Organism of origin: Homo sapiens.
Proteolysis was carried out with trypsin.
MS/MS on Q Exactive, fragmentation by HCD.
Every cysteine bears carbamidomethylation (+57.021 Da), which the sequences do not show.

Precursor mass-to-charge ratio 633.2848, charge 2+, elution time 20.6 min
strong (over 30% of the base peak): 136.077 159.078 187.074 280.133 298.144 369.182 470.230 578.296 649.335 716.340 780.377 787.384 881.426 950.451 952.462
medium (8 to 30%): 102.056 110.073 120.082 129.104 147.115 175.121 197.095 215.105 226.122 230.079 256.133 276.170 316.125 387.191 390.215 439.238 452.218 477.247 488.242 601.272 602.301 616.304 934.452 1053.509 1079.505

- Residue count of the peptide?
  Length: 10 residues.

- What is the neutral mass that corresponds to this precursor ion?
  Applying (m/z − 1.00728) × 2 yields 1264.555 Da.

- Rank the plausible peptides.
  DAEYANYYTR (99%)

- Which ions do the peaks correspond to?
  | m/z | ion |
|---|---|
| 187.074 | b2 |
| 159.078 | a2 |
| 787.384 | y6 |
| 950.451 | y7 |
| 136.077 | Y immonium |
| 716.340 | y5 |
| 175.121 | y1 |
| 102.056 | E immonium |
| 439.238 | y3 |
| 602.301 | y4 |
| 276.170 | y2 |